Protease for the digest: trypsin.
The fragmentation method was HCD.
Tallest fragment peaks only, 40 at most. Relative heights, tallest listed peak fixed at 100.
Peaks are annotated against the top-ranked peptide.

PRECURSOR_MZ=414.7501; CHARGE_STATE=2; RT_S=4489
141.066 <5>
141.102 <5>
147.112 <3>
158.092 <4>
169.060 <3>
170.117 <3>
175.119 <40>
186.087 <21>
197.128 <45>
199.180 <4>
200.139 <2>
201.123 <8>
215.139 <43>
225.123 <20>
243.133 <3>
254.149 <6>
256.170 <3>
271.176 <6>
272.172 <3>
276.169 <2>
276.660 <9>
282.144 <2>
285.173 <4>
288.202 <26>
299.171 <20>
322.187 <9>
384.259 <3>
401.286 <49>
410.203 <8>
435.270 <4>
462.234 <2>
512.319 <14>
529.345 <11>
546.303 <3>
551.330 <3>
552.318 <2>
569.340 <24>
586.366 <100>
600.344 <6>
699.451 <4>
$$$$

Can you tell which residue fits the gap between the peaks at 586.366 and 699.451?
Delta = 113.085; match: leucine or isoleucine (L/I) (residue mass 113.084).

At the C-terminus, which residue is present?
Arginine, symbol R.

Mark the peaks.
175.12 y1, 288.20 y2, 401.29 y3, 529.35 y4, 586.37 y5, 699.45 y6, 243.13 b2, 158.09 y1-17, 271.18 y2-17, 384.26 y3-17, 512.32 y4-17, 569.34 y5-17, 285.17 y5-17(2+), 225.12 b2-18, 282.14 b3-18, 410.20 b4-18, 215.14 a2, 186.09 GQ internal, 299.17 LGQ internal

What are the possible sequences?
ELGQLIR
Certainty: firm, 99%

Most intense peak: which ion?
At m/z 586.366: y5, corresponding to the last 5 residues (GQLIR), charge 1+.

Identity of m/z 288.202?
The peak at m/z 288.202 is assigned to y2, which represents the last 2 residues (IR), charge 1+.

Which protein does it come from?
Porin (B9G79_08655, A0A1Z3N835, Bdellovibrio bacteriovorus), residues 271 to 277.